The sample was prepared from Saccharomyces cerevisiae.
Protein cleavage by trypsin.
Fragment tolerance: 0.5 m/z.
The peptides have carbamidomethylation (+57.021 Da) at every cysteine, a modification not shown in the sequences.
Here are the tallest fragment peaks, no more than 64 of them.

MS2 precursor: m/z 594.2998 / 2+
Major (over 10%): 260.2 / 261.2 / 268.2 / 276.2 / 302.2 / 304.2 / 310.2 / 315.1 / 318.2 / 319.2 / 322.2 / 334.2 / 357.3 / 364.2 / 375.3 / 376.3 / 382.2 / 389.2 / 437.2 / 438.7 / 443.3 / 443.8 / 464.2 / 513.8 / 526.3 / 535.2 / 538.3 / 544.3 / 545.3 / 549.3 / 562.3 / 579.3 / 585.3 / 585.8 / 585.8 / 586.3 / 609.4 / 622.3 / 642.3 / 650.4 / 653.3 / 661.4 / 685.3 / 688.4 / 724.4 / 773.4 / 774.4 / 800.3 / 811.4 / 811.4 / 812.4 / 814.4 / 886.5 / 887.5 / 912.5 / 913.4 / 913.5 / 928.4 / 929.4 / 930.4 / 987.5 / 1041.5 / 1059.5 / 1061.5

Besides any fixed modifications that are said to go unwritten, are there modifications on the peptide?
Modifications to report: none.

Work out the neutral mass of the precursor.
The calculation (m/z − 1.00728) × 2 returns 1186.585 Da.

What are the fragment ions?
260.2: y2 | 276.2: b2 | 357.3: y3-18 | 375.3: y3 | 464.2: b4 | 538.3: y4 | 562.3: b5-17 | 579.3: b5 | 585.3: parent-18^2 | 609.4: y5 | 622.3: a6 | 650.4: b6 | 724.4: y6 | 811.4: y7 | 912.5: y8 | 913.4: y8 isotope | 928.4: b8 | 929.4: b8 isotope | 1041.5: b9 | 1059.5: y9

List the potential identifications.
KFTSDAYDLK, 99%

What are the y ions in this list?
y2, y3, y4, y5, y6, y7, y8 and y9.

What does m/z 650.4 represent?
m/z 650.4 is due to b6, that is, the first 6 residues (KFTSDA), charge 1+.

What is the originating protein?
V0 assembly protein 1 (VOA1, P53262), residues 143 to 152.